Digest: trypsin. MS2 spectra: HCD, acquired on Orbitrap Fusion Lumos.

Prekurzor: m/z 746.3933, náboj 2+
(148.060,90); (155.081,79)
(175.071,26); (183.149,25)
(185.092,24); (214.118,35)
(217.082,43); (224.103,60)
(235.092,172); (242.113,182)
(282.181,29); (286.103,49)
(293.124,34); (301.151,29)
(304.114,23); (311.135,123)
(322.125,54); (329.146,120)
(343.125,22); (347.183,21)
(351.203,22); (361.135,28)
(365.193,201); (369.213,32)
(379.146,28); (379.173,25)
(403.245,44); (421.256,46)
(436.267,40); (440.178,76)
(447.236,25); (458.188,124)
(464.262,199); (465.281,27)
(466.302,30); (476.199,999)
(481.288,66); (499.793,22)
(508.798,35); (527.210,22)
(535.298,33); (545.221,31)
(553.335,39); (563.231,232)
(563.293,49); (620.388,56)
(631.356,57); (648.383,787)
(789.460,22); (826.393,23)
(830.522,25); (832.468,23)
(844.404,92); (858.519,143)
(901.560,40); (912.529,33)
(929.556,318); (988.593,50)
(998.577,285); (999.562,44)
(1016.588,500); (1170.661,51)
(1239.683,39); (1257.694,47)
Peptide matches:
#1 LNHVK[+56.0262]PLASPGSSE, probability 0.90
Mods: propionylation on K5
Elemental formula: C65H106N18O22
Error: -0.6 ppm
Protein match: Large ribosomal subunit protein eL21 (rpl21e, A0A060HKS5)
Residues: 86-99
Stretches of unproven order: L1-H3, P6-L7
Labelled peaks:
148.060	y1
155.081	int PG
175.071	int SS
185.092	int SP
217.082	y2-H2O
224.103	int SPG-H2O
235.092	y2
242.113	int SPG
282.181	int K[+56.0262]P
304.114	y3-H2O
322.125	y3
329.146	int SPGS
347.183	b3-H2O
361.135	y4-H2O
365.193	b3
369.213	int PLAS
379.146	y4
421.256	int HVK[+56.0262]
436.267	a4
447.236	b4-NH3
458.188	y5-H2O
464.262	b4
465.281	b8++
466.302	int K[+56.0262]PLA
476.199	y5
499.793	b9-H2O++
508.798	b9++
535.298	int NHVK[+56.0262]
545.221	y6-H2O
563.231	y6
620.388	a5
631.356	b5-NH3
648.383	b5
826.393	y9-H2O
830.522	a7
844.404	y9
858.519	b7
901.560	a8
912.529	b8-NH3
929.556	b8
988.593	a9
998.577	b9-H2O
999.562	b9-NH3
1016.588	b9
1170.661	b11
1239.683	b12-H2O
1257.694	b12